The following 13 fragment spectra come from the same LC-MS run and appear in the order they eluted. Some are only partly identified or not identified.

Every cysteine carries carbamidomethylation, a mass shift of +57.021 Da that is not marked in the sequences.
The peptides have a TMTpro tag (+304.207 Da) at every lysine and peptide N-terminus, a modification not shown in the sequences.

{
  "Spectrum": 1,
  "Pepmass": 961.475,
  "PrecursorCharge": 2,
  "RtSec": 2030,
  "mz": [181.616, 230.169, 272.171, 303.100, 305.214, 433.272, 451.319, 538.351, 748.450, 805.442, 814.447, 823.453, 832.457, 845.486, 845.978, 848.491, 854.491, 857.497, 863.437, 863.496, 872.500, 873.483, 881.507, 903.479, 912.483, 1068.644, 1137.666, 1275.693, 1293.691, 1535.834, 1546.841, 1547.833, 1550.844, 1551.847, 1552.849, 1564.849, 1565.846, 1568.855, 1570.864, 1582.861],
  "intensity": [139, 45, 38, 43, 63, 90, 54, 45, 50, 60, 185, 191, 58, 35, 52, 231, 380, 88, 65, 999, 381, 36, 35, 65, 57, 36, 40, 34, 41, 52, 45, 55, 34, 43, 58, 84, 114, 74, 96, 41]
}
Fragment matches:
* 451.319 = y1 +K
* 538.351 = y2 +S
* 1068.644 = y6
* 433.272 = b1 +Q
* 748.450 = y4-NH3
* 1137.666 = y7-H3PO4
* 912.483 = precursor-H3PO4 2+
* 305.214 = cleaved tag
Proposed peptides:
- QS[+79.9663]SS[+79.9663]RFNLSK 45%
- QSS[+79.9663]S[+79.9663]RFNLSK 30%
- QS[+79.9663]S[+79.9663]SRFNLSK 15%
Source protein: Serine/threonine-protein phosphatase 2A 56 kDa regulatory subunit delta isoform (PPP2R5D, Q14738); Measured neutral mass: 1920.935 Da

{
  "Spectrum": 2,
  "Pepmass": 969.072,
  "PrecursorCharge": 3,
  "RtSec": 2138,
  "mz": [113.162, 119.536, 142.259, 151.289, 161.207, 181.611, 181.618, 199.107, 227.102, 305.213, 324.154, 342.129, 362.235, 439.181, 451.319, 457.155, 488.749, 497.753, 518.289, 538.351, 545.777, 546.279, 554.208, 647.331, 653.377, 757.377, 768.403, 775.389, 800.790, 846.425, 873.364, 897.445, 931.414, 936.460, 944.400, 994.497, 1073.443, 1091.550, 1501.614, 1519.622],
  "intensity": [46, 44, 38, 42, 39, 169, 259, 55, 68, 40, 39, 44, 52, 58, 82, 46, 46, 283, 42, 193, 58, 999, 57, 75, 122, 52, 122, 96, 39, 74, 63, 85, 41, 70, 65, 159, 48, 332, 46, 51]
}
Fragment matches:
* 451.319 = y1 +K
* 538.351 = y2 +S
* 653.377 = y3 +D
* 768.403 = y4 +D
* 897.445 = y5 +E
* 994.497 = y6 +P
* 497.753 = y6 2+
* 1091.550 = y7 +P
* 546.279 = y7 2+
* 362.235 = b1 +G
* 873.364 = b5
* 944.400 = b6 +A
* 1073.443 = b7 +E
* 488.749 = y6-H2O 2+
* 518.289 = b3-H3PO4
* 647.331 = b4-H3PO4
* 775.389 = b5-H3PO4
* 846.425 = b6-H3PO4
* 199.107 = internal PE-CO
* 227.102 = internal PE
* 324.154 = internal PPE
* 342.129 = internal PED
* 439.181 = internal PPED
* 457.155 = internal PEDD
* 554.208 = internal PPEDD
* 305.213 = cleaved tag
Proposed peptides:
- GSS[+79.9663]EQAES[+79.9663]DNMDVPPEDDSK 60%
- GS[+79.9663]SEQAES[+79.9663]DNMDVPPEDDSK 35%
Source protein: Interleukin enhancer-binding factor 3 (ILF3, Q12906); Measured neutral mass: 2904.194 Da

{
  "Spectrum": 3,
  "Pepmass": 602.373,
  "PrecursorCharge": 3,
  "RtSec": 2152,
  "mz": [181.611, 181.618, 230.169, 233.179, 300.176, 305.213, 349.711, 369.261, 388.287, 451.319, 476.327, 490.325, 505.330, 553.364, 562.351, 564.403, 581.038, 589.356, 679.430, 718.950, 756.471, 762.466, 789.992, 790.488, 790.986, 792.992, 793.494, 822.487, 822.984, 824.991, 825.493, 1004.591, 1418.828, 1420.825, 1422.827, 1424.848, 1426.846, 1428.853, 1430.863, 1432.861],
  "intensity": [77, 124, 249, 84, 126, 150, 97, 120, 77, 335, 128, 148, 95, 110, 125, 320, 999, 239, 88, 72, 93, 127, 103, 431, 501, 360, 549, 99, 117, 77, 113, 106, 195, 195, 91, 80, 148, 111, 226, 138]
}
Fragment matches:
* 451.319 = y1 +K
* 564.403 = y2 +L
* 679.430 = y3 +D
* 369.261 = b1 2+ +K
* 490.325 = b3 2+ +LE
* 762.466 = y4-CH4SO
* 1004.591 = y6-CH4SO
* 581.038 = precursor-CH4SO 3+
* 305.213 = cleaved tag
Proposed peptides:
- KLEM[+15.9949]DLK 85%
PTMs: oxidation on M4; Elemental formula: C62[13C]21H144N12[15N]6O22S; Theoretical neutral mass: 1804.0950 Da; Matched intensity: 31%; Source protein: Myosin-9 (MYH9, P35579); Measured neutral mass: 1804.097 Da

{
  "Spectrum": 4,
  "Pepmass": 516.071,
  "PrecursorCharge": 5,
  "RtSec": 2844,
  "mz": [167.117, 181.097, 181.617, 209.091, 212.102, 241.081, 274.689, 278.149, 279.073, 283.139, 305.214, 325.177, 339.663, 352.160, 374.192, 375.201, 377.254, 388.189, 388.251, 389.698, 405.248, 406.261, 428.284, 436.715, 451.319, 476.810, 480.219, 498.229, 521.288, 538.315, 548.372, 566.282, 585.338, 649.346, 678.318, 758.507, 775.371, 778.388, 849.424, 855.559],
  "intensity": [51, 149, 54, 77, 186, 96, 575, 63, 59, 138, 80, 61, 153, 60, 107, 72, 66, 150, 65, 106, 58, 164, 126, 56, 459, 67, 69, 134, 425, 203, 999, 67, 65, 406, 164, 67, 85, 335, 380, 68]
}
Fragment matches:
* 451.319 = y1 +K
* 548.372 = y2 +P
* 274.689 = y2 2+
* 758.507 = y4 +PL
* 855.559 = y5 +P
* 428.284 = y5 2+
* 476.810 = y6 2+ +P
* 406.261 = b1 +T
* 521.288 = b2 +D
* 649.346 = b3 +Q
* 778.388 = b4 +E
* 849.424 = b5 +A
* 212.102 = internal PN
* 279.073 = internal PT[+79.9663]
* 283.139 = internal APN
* 405.248 = internal PPPL
* 498.229 = internal PNASQ
* 305.214 = cleaved tag
Proposed peptides:
- TDQEAPNASQPT[+79.9663]PPPLPK 65%
- TDQEAPNAS[+79.9663]QPTPPPLPK 35%
Source protein: Inactive tyrosine-protein kinase PEAK1 (PEAK1, Q9H792); Measured neutral mass: 2575.319 Da

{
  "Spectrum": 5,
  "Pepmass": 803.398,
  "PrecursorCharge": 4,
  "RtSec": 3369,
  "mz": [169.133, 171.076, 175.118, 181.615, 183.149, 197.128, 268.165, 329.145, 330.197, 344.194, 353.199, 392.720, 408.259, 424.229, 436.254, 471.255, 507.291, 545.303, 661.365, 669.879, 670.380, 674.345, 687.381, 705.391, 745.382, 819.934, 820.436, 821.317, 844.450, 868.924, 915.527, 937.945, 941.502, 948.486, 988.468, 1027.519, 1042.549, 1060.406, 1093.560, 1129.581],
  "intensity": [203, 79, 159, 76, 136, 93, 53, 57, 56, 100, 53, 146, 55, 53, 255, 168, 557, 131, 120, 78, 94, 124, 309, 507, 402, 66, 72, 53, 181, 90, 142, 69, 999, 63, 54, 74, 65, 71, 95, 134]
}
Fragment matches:
* 175.118 = y1 +R
* 545.303 = y4 +QIE
* 674.345 = y5 +E
* 745.382 = y6 +A
* 844.450 = y7 +V
* 941.502 = y8 +P
* 471.255 = y8 2+
* 1042.549 = y9 +T
* 1129.581 = y10 +S
* 436.254 = b1 +M
* 507.291 = b2 +A
* 705.391 = b4 +PT
* 915.527 = b6 +PI
* 687.381 = b4-H2O
* 669.879 = b10-H3PO4 2+
* 408.259 = a1
* 169.133 = internal PV-CO
* 197.128 = internal PV
* 268.165 = internal PVA
* 329.145 = internal AEQ
* 670.380 = b10-H3PO4 2+ iso1
Proposed peptides:
- MAPTPIPTRS[+79.9663]PSDSSTASTPVAEQIER 75%
- MAPTPIPT[+79.9663]RSPSDSSTASTPVAEQIER 10%
Source protein: Drebrin (DBN1, Q16643); Measured neutral mass: 3209.563 Da

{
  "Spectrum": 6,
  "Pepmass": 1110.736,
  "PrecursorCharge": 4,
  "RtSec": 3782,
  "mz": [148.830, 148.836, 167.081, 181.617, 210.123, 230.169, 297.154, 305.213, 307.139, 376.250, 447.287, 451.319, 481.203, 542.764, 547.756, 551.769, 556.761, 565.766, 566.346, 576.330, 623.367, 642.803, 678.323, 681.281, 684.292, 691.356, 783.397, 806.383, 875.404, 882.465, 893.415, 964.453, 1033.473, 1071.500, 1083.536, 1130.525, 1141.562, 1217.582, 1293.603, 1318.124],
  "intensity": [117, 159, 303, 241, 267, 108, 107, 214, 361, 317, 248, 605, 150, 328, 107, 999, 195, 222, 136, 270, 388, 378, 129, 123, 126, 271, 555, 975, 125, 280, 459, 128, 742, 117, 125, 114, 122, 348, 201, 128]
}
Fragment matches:
* 451.319 = y1 +K
* 566.346 = y2 +D
* 623.367 = y3 +G
* 783.397 = y4 +C
* 882.465 = y5 +V
* 1141.562 = y7 +CV
* 1217.582 = y19 2+
* 376.250 = b1 +A
* 447.287 = b2 +A
* 576.330 = b3 +E
* 691.356 = b4 +D
* 806.383 = b5 +D
* 893.415 = b6 +S
* 964.453 = b7 +A
* 875.404 = b6-H2O
* 1033.473 = b8-H3PO4
* 1130.525 = b9-H3PO4
* 297.154 = internal PGAA
* 684.292 = internal PGDEER
* 305.213 = cleaved tag
Proposed peptides:
- AAEDDSAS[+79.9663]PPGAAS[+79.9663]DAEPGDEERPGLQVDCVVCGDK 90%
PTMs: phosphorylation on S8 and phosphorylation on S14; Elemental formula: C163[13C]14H283N45[15N]4O75P2S2; Theoretical neutral mass: 4438.9105 Da; Matched intensity: 58%; Source protein: Nuclear receptor subfamily 2 group F member 6 (NR2F6, P10588); Measured neutral mass: 4438.915 Da

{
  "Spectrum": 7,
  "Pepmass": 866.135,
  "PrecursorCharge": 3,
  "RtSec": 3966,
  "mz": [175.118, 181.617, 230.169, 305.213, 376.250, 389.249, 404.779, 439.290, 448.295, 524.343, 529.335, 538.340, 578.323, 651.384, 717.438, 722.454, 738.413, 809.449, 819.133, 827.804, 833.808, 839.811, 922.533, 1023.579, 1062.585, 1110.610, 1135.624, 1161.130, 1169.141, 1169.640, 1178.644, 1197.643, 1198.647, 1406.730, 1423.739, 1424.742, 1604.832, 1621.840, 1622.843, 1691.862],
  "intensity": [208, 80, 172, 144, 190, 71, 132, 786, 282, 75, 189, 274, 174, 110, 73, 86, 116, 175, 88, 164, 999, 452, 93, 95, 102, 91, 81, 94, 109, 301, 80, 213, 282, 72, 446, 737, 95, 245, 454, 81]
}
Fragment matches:
* 175.118 = y1 +R
* 389.249 = y3 +TL
* 651.384 = y5 +YV
* 738.413 = y6 +S
* 809.449 = y7 +A
* 922.533 = y8 +I
* 1023.579 = y9 +T
* 1110.610 = y10 +S
* 1197.643 = y11 +S
* 1423.739 = y13 +PE
* 1621.840 = y15 +PT
* 376.250 = b1 +A
* 404.779 = b2 2+ +K
* 439.290 = b3-H3PO4 2+
* 538.340 = b5-H3PO4 2+
* 578.323 = b5-H2O 2+
* 305.213 = cleaved tag
* 1198.647 = y11 iso1
* 1424.742 = y13 iso1
* 1622.843 = y15 iso1
Proposed peptides:
- AKS[+79.9663]PTPESSTIASYVTLR 95%
PTMs: phosphorylation on S3; Elemental formula: C99[13C]14H189N24[15N]4O38P; Theoretical neutral mass: 2595.3806 Da; Matched intensity: 58%; Source protein: Pleckstrin homology domain-containing family A member 5 (PLEKHA5, Q9HAU0); Measured neutral mass: 2595.383 Da

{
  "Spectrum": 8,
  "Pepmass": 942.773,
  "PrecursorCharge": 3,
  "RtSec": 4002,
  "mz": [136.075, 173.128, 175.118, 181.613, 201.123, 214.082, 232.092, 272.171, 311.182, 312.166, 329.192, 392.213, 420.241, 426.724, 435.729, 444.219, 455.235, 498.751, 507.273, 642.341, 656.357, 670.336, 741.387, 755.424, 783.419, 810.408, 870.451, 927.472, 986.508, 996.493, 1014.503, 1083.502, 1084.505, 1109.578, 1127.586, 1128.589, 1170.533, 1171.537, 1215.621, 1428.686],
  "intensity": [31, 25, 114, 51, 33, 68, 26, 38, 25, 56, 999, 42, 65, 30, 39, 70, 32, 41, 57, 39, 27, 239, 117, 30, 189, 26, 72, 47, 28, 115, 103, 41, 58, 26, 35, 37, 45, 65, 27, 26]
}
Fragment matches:
* 175.118 = y1 +R
* 329.192 = y3 +PG
* 444.219 = y4 +D
* 741.387 = y7 +PSL
* 420.241 = b1 +D
* 507.273 = b2 +S
* 670.336 = b3 +Y
* 783.419 = b4 +L
* 870.451 = b5 +S
* 927.472 = b6 +G
* 1014.503 = b7 +S
* 1127.586 = b8 +L
* 311.182 = y3-H2O
* 312.166 = y3-NH3
* 810.408 = y8-H3PO4
* 1083.502 = y11-H3PO4
* 1170.533 = y12-H3PO4
* 996.493 = b7-H2O
* 1109.578 = b8-H2O
* 642.341 = a3
* 755.424 = a4
* 986.508 = a7
* 173.128 = internal LS-CO
* 201.123 = internal LS
* 214.082 = internal SGS-H2O
* 232.092 = internal SGS
* 136.075 = imm. Y
* 1128.589 = b8 iso1
* 1171.537 = y12-H3PO4 iso1
Proposed peptides:
- DSYLSGSLSSGSLSGSES[+79.9663]PSLDPGR 90%
- DSYLSGSLSSGSLSGS[+79.9663]ESPSLDPGR 5%
PTMs: phosphorylation on S18; Elemental formula: C108[13C]7H186N29[15N]2O49P; Theoretical neutral mass: 2825.2929 Da; Matched intensity: 87%; Source protein: mRNA decay activator protein ZFP36L2 (ZFP36L2, P47974); Measured neutral mass: 2825.297 Da

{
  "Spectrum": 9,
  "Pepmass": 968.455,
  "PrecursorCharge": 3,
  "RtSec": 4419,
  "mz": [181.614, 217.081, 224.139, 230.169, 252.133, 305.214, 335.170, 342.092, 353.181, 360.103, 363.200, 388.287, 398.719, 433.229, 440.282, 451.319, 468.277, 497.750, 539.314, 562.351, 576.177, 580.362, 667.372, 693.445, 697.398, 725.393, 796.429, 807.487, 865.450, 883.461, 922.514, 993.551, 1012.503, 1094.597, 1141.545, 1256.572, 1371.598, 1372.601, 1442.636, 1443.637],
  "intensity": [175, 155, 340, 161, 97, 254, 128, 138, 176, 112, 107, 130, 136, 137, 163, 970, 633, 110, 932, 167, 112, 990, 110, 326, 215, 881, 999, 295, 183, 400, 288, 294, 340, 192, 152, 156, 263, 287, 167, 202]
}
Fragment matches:
* 451.319 = y1 +K
* 580.362 = y2 +E
* 693.445 = y3 +L
* 807.487 = y4 +N
* 922.514 = y5 +D
* 993.551 = y6 +A
* 1094.597 = y7 +T
* 468.277 = b1 +Y
* 539.314 = b2 +A
* 725.393 = b3 +W
* 796.429 = b4 +A
* 883.461 = b5 +S
* 1012.503 = b6 +E
* 1141.545 = b7 +E
* 1256.572 = b8 +D
* 1371.598 = b9 +D
* 1442.636 = b10 +A
* 562.351 = y2-H2O
* 865.450 = b5-H2O
* 440.282 = a1
* 697.398 = a3
* 217.081 = internal SE
* 342.092 = internal EDD-H2O
* 360.103 = internal EDD
* 305.214 = cleaved tag
* 1372.601 = b9 iso1
* 1443.637 = b10 iso1
Proposed peptides:
- YAWASEEDDASS[+79.9663]LTADNLEK 65%
- YAWASEEDDAS[+79.9663]SLTADNLEK 35%
Source protein: Isoform 2 of Centrosomal protein of 131 kDa (CEP131, Q9UPN4-2); Measured neutral mass: 2902.343 Da

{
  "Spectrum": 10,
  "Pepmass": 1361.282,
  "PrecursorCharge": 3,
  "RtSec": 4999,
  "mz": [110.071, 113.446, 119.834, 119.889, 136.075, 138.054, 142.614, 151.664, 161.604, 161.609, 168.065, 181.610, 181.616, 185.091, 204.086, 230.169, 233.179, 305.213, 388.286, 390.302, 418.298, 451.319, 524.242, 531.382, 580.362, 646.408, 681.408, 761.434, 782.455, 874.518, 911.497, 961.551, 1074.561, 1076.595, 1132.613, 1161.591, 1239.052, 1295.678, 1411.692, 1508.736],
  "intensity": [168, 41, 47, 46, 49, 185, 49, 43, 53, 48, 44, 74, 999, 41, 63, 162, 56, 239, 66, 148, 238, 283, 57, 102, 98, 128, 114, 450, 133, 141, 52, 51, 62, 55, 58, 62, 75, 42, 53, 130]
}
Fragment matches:
* 451.319 = y1 +K
* 580.362 = y2 +E
* 681.408 = y3 +T
* 782.455 = y4 +T
* 911.497 = y5 +E
* 1074.561 = y6 +Y
* 1161.591 = y7 +S
* 1411.692 = y9 +SY
* 1508.736 = y10 +P
* 418.298 = b1 +L
* 531.382 = b2 +L
* 646.408 = b3 +D
* 761.434 = b4 +D
* 874.518 = b5 +I
* 961.551 = b6 +S
* 1132.613 = b8 +NG
* 1295.678 = b9 +Y
* 390.302 = a1
* 185.091 = internal PS
* 110.071 = imm. H
* 136.075 = imm. Y
* 305.213 = cleaved tag
Proposed peptides:
- LLDDISNGYDDS[+79.9663]EDGGHTLGDPSYSYETTEK 60%
- LLDDISNGYDDSEDGGHT[+79.9663]LGDPSYSYETTEK 35%
- LLDDISNGY[+79.9663]DDSEDGGHTLGDPSYSYETTEK 5%
Source protein: Microtubule-associated protein 1B (MAP1B, P46821); Measured neutral mass: 4080.824 Da

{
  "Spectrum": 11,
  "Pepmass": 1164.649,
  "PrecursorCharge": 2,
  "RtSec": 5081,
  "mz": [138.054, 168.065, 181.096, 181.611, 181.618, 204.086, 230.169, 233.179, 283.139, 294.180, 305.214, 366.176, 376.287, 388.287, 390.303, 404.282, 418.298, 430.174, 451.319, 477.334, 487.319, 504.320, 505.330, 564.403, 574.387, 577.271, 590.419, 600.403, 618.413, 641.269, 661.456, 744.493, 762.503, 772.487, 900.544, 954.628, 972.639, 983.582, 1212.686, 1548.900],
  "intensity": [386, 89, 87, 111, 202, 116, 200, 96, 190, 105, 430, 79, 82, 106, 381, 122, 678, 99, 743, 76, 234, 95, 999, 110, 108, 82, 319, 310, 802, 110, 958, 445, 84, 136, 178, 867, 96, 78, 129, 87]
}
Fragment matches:
* 451.319 = y1 +K
* 564.403 = y2 +L
* 661.456 = y3 +P
* 762.503 = y4 +T
* 972.639 = y6 +PI
* 418.298 = b1 +I
* 505.330 = b2 +S
* 618.413 = b3 +L
* 772.487 = b5 +PG
* 900.544 = b6 +Q
* 744.493 = y4-H2O
* 954.628 = y6-H2O
* 487.319 = b2-H2O
* 600.403 = b3-H2O
* 983.582 = b7-CH4SO
* 390.303 = a1
* 477.334 = a2
* 590.419 = a3
* 283.139 = internal PGQ
* 430.174 = internal PGQM[+15.9949]
* 305.214 = cleaved tag
Proposed peptides:
- ISLPGQM[+15.9949]AGT[+79.9663]PITPLK 50%
- ISLPGQM[+15.9949]AGTPIT[+79.9663]PLK 50%
Source protein: Golgi reassembly-stacking protein 2 (GORASP2, Q9H8Y8); Measured neutral mass: 2327.283 Da

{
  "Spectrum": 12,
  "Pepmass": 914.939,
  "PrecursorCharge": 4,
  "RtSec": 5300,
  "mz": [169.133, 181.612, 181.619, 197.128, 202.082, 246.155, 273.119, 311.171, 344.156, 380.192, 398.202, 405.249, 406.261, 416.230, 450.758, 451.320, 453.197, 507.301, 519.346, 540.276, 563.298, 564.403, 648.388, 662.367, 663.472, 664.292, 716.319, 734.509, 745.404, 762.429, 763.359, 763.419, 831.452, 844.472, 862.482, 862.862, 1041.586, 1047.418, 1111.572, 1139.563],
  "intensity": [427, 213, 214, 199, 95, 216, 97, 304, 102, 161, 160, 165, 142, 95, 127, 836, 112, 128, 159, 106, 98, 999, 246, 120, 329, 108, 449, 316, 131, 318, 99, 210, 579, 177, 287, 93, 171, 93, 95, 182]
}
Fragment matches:
* 451.320 = y1 +K
* 564.403 = y2 +L
* 663.472 = y3 +V
* 734.509 = y4 +A
* 406.261 = b1 +T
* 519.346 = b2 +L
* 648.388 = b3 +E
* 762.429 = b4 +N
* 1139.563 = b7 +S[+79.9663]PI
* 745.404 = b4-NH3
* 831.452 = b5-H3PO4
* 1041.586 = b7-H3PO4
* 1111.572 = a7
* 169.133 = internal PV-CO
* 197.128 = internal PV
* 311.171 = internal PVN
Proposed peptides:
- TLENS[+79.9663]PISSCDTSDTEGPVPVNS[+79.9663]AAVLK 35%
- TLENS[+79.9663]PISS[+79.9663]CDTSDTEGPVPVNSAAVLK 15%
- TLENS[+79.9663]PISSCDTS[+79.9663]DTEGPVPVNSAAVLK 15%
- TLENS[+79.9663]PISSCDT[+79.9663]SDTEGPVPVNSAAVLK 10%
Measured neutral mass: 3655.727 Da

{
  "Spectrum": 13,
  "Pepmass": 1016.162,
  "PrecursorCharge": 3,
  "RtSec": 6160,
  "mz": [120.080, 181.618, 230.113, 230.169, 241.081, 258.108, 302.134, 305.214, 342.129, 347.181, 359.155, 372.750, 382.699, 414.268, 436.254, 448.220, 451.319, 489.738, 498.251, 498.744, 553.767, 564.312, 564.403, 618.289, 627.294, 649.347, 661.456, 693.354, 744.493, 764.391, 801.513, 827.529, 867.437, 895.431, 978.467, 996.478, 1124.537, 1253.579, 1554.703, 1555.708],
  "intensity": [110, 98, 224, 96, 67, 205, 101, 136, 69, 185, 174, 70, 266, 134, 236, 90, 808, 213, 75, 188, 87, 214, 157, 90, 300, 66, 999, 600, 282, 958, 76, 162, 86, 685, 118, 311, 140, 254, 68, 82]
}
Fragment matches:
* 451.319 = y1 +K
* 564.403 = y2 +I
* 661.456 = y3 +P
* 436.254 = b1 +M
* 564.312 = b2 +Q
* 693.354 = b3 +E
* 764.391 = b4 +A
* 895.431 = b5 +M
* 996.478 = b6 +T
* 1124.537 = b7 +Q
* 1253.579 = b8 +E
* 1554.703 = b11 +VSD
* 744.493 = y4-H3PO4
* 372.750 = y4-H3PO4 2+
* 978.467 = b6-H2O
* 867.437 = a5
* 230.113 = internal TQ
* 258.108 = internal QE
* 302.134 = internal VSD
* 359.155 = internal TQE
* 120.080 = imm. F
* 305.214 = cleaved tag
* 1555.708 = b11 iso1
Proposed peptides:
- MQEAMTQEVSDVFSDTTT[+79.9663]PIK 98%
PTMs: phosphorylation on T18; Elemental formula: C115[13C]14H211N26[15N]4O47PS2; Theoretical neutral mass: 3045.4573 Da; Matched intensity: 76%; Source protein: Vinculin (VCL, P18206); Measured neutral mass: 3045.464 Da

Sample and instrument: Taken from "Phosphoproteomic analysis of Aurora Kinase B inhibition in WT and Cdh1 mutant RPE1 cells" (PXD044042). Taxon: Homo sapiens. Conditions of this sample: strain: RPE1; material: cells; tmt mix: wild type and Cdh1 mutant, barasertib and untreated. Digestion: trypsin. Tandem mass spectra were obtained on Orbitrap Eclipse by means of HCD fragmentation.